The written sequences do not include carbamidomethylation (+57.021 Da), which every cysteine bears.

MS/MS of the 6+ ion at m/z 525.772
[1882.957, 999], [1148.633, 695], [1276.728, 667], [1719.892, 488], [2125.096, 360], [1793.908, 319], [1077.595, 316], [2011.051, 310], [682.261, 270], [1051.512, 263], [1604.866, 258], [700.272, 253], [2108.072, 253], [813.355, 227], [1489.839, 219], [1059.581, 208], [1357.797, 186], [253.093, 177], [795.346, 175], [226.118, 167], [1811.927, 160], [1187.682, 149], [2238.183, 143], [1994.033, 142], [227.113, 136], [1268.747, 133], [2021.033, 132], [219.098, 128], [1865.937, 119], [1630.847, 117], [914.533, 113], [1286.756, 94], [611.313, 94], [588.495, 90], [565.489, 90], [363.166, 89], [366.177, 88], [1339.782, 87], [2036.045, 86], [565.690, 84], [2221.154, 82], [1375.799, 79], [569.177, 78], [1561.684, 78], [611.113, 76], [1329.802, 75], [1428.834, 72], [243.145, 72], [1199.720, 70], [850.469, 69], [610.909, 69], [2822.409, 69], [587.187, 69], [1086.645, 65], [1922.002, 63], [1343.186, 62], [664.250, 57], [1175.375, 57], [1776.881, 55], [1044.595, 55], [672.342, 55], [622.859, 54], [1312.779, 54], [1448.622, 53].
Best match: VLDHCSSILNKYDDNVKAYFKRGKAHA 99%
Mods: only the fixed ones; Calculated monoisotopic mass: 3148.5876 Da; Matched intensity: 55%; Cleavages seen: 15 of 26; From protein: AH receptor-interacting protein (AIP, O00170); Location: 250-276; Taxon: Homo sapiens; Observed mass: 3148.588 Da; Specificity: one end was not made by the enzyme
Ions assigned: y16+ 1882.96 | y10+ 1148.63 | y11+ 1276.73 | y15+ 1719.89 | y18+ 2125.10 | y9+ 1077.60 | y17+ 2011.05 | y14+ 1604.87 | y18-NH3+ 2108.07 | y13+ 1489.84 | int. DH 253.09 | y19+ 2238.18 | y17-NH3+ 1994.03 | y2+ 227.11 | y16-NH3+ 1865.94 | y8+ 914.53 | int. LDH 366.18 | y19-NH3+ 2221.15 | y12+ 1375.80 | int. NK 243.15 | y24+ 2822.41 | y23++ 1343.19

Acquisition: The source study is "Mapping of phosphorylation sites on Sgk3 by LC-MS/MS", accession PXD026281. The specimen is from Homo sapiens. The sample: strain: HEK 293T cells (expression host); material: purified recombinant Sgk3 protein; extract: GluC digest. Digestion protease: Glu-C. Tandem mass spectra were obtained on Q Exactive. Fragment peaks have been charge-reduced to 1+ wherever their charge could be determined.